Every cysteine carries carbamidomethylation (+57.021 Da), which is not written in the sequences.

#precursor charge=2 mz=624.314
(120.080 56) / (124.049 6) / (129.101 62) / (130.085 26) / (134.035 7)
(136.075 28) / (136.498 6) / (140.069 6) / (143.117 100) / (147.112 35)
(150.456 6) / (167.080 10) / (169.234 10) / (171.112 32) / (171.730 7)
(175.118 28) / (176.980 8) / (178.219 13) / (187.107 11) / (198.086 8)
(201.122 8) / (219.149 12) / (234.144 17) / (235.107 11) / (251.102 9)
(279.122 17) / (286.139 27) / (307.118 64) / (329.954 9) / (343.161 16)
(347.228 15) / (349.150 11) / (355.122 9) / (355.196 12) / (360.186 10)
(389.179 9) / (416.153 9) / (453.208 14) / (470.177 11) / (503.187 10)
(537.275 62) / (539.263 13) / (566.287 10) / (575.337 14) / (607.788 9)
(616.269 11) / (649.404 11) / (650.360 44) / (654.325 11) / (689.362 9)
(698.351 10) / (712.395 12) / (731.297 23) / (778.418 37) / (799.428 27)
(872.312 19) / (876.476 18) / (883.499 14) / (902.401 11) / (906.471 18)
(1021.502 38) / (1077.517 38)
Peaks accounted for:
147.11,y(1)
234.14,y(2)
347.23,y(3)
575.34,y(5)
712.40,y(6)
799.43,y(7)
1077.52,y(9)
539.26,y(9)^2
171.11,b(2)
286.14,b(3)
129.10,y(1)-H2O
130.09,y(1)-NH3
143.12,a(2)
453.21,internal SHLD
503.19,internal DYSH
136.08,imm(Y)
Plausible peptides:
1) GIDYSHLDLSK 0.99
Calculated monoisotopic mass: 1246.6194 Da | Intensity explained: 38% | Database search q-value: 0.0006 | Taxon: Flavobacterium johnsoniae | Neutral mass: 1246.613 Da | Order taken from the database: G1-I2, L7-D8

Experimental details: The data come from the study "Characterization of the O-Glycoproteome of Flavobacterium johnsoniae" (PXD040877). The sample material stems from Flavobacterium johnsoniae UW101. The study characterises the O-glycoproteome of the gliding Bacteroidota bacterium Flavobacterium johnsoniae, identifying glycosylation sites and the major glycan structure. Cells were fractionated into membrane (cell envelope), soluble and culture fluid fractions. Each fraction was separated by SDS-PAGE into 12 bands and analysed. The sample: strain: UW101; material: soluble fraction; extract: SDS-PAGE gel bands, trypsin digest. The peptides result from digestion with trypsin. The experiment used Orbitrap Fusion Lumos as its mass spectrometer.